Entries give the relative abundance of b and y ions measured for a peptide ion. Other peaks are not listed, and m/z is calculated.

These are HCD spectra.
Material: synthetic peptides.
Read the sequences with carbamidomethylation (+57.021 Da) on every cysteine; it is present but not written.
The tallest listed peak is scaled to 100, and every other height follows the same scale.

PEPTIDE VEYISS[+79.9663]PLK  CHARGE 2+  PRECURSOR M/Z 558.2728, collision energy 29
pico 147.113 intens. 12 (y1)
pico 229.118 intens. 73 (b2)
pico 260.197 intens. 4 (y2)
pico 357.250 intens. 19 (y3)
pico 392.182 intens. 13 (b3)
pico 444.217 intens. 4 (y7++)
pico 505.266 intens. 4 (b4)
pico 524.248 intens. 4 (y4)
pico 611.280 intens. 39 (y5)
pico 724.364 intens. 28 (y6)
pico 887.427 intens. 100 (y7)
pico 1016.470 intens. 15 (y8)

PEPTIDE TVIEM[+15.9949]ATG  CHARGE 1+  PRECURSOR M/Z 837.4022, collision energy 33
pico 177.087 intens. 8 (y2)
pico 201.123 intens. 100 (b2)
pico 248.124 intens. 8 (y3)
pico 314.207 intens. 40 (b3)
pico 395.159 intens. 30 (y4)
pico 443.250 intens. 58 (b4)
pico 524.202 intens. 8 (y5)
pico 590.285 intens. 16 (b5)
pico 661.323 intens. 9 (b6)

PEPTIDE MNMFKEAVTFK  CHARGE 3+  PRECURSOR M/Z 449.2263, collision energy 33
pico 147.113 intens. 100 (y1)
pico 246.091 intens. 89 (b2)
pico 247.652 intens. 3 (y4++)
pico 294.181 intens. 80 (y2)
pico 377.131 intens. 31 (b3)
pico 395.229 intens. 97 (y3)
pico 411.740 intens. 27 (y7++)
pico 426.691 intens. 6 (b7++)
pico 485.274 intens. 32 (y8++)
pico 494.297 intens. 34 (y4)
pico 524.200 intens. 35 (b4)
pico 550.794 intens. 48 (y9++)
pico 565.334 intens. 54 (y5)
pico 607.816 intens. 34 (y10++)
pico 694.377 intens. 95 (y6)
pico 781.337 intens. 6 (b6)
pico 822.472 intens. 57 (y7)
pico 852.374 intens. 6 (b7)
pico 951.443 intens. 9 (b8)
pico 969.540 intens. 39 (y8)
pico 1052.490 intens. 2 (b9)
pico 1100.581 intens. 2 (y9)

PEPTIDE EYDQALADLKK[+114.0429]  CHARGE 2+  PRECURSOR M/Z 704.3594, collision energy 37
pico 261.156 intens. 57 (y1)
pico 293.113 intens. 8 (b2)
pico 389.251 intens. 100 (y2)
pico 408.140 intens. 6 (b3)
pico 502.335 intens. 65 (y3)
pico 536.199 intens. 4 (b4)
pico 607.236 intens. 8 (b5)
pico 617.362 intens. 32 (y4)
pico 688.399 intens. 51 (y5)
pico 720.320 intens. 1 (b6)
pico 801.483 intens. 32 (y6)
pico 872.520 intens. 26 (y7)
pico 1115.605 intens. 7 (y9)

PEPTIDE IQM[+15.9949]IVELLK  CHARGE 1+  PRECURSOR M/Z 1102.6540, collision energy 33
pico 147.113 intens. 9 (y1)
pico 242.150 intens. 49 (b2)
pico 260.197 intens. 8 (y2)
pico 373.281 intens. 19 (y3)
pico 389.185 intens. 100 (b3)
pico 502.269 intens. 29 (b4)
pico 502.324 intens. 33 (y4)
pico 601.392 intens. 30 (y5)
pico 714.476 intens. 11 (y6)
pico 730.380 intens. 47 (b6)
pico 843.464 intens. 13 (b7)
pico 861.511 intens. 6 (y7)

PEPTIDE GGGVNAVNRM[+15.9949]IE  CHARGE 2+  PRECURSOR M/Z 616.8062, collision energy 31
pico 115.050 intens. 3 (b2)
pico 148.060 intens. 12 (y1)
pico 172.072 intens. 4 (b3)
pico 261.145 intens. 7 (y2)
pico 271.140 intens. 4 (b4)
pico 385.183 intens. 25 (b5)
pico 389.200 intens. 1 (y6++)
pico 408.180 intens. 2 (y3)
pico 413.220 intens. 5 (b9++)
pico 424.718 intens. 2 (y7++)
pico 456.220 intens. 14 (b6)
pico 486.738 intens. 8 (b10++)
pico 531.274 intens. 2 (y9++)
pico 543.280 intens. 2 (b11++)
pico 555.289 intens. 6 (b7)
pico 564.281 intens. 5 (y4)
pico 588.296 intens. 8 (y11++)
pico 678.324 intens. 40 (y5)
pico 777.392 intens. 39 (y6)
pico 825.433 intens. 4 (b9)
pico 848.429 intens. 100 (y7)
pico 972.468 intens. 6 (b10)
pico 1085.552 intens. 2 (b11)

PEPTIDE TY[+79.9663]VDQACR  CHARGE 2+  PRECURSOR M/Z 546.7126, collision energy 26
pico 175.119 intens. 7 (y1)
pico 335.150 intens. 12 (y2)
pico 345.085 intens. 95 (b2)
pico 406.187 intens. 22 (y3)
pico 444.153 intens. 22 (b3)
pico 496.189 intens. 1 (y7++)
pico 534.245 intens. 23 (y4)
pico 559.180 intens. 12 (b4)
pico 649.272 intens. 59 (y5)
pico 687.239 intens. 4 (b5)
pico 748.341 intens. 100 (y6)
pico 758.276 intens. 3 (b6)
pico 918.306 intens. 1 (b7)
pico 991.370 intens. 13 (y7)

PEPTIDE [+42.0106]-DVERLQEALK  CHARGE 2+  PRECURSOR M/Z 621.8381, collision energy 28
pico 147.113 intens. 46 (y1)
pico 257.113 intens. 4 (b2)
pico 260.197 intens. 22 (y2)
pico 331.234 intens. 22 (y3)
pico 392.203 intens. 5 (b6++)
pico 429.264 intens. 9 (y7++)
pico 456.725 intens. 16 (b7++)
pico 460.277 intens. 7 (y4)
pico 492.243 intens. 7 (b8++)
pico 542.257 intens. 3 (b4)
pico 543.319 intens. 100 (y9++)
pico 588.335 intens. 4 (y5)
pico 655.341 intens. 7 (b5)
pico 701.419 intens. 3 (y6)
pico 783.400 intens. 16 (b6)
pico 912.442 intens. 43 (b7)
pico 983.479 intens. 58 (b8)
pico 1096.563 intens. 58 (b9)

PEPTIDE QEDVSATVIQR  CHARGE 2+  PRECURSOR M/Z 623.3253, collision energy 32
pico 175.119 intens. 12 (y1)
pico 258.108 intens. 11 (b2)
pico 303.178 intens. 10 (y2)
pico 373.135 intens. 12 (b3)
pico 416.262 intens. 17 (y3)
pico 472.204 intens. 2 (b4)
pico 515.330 intens. 14 (y4)
pico 616.378 intens. 33 (y5)
pico 687.415 intens. 35 (y6)
pico 774.447 intens. 100 (y7)
pico 873.515 intens. 16 (y8)
pico 988.542 intens. 34 (y9)
pico 1117.585 intens. 5 (y10)

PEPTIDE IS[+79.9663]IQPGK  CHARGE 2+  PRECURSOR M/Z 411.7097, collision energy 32
pico 147.113 intens. 6 (y1)
pico 204.134 intens. 9 (y2)
pico 281.090 intens. 2 (b2)
pico 301.187 intens. 100 (y3)
pico 429.246 intens. 3 (y4)
pico 542.330 intens. 2 (y5)
pico 709.328 intens. 3 (y6)

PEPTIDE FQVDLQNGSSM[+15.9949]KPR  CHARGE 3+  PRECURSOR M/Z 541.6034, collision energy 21
pico 276.134 intens. 34 (b2)
pico 375.203 intens. 5 (b3)
pico 446.719 intens. 1 (y8++)
pico 510.748 intens. 3 (y9++)
pico 567.290 intens. 6 (y10++)
pico 624.804 intens. 26 (y11++)
pico 634.334 intens. 3 (y5)
pico 674.338 intens. 100 (y12++)
pico 738.367 intens. 5 (y13++)

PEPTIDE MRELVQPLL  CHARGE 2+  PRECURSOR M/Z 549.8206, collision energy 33
pico 132.102 intens. 4 (y1)
pico 245.186 intens. 7 (y2)
pico 288.149 intens. 1 (b2)
pico 315.176 intens. 3 (b5++)
pico 342.239 intens. 21 (y3)
pico 379.205 intens. 12 (b6++)
pico 417.191 intens. 1 (b3)
pico 427.731 intens. 9 (b7++)
pico 530.276 intens. 8 (b4)
pico 629.344 intens. 27 (b5)
pico 757.403 intens. 100 (b6)
pico 967.539 intens. 5 (b8)

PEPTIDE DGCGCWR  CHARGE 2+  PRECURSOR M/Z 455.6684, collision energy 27
pico 173.056 intens. 8 (b2)
pico 175.119 intens. 8 (y1)
pico 333.086 intens. 11 (b3)
pico 361.198 intens. 14 (y2)
pico 369.644 intens. 28 (y5++)
pico 398.155 intens. 3 (y6++)
pico 521.229 intens. 15 (y3)
pico 578.250 intens. 100 (y4)
pico 738.281 intens. 17 (y5)
pico 795.302 intens. 2 (y6)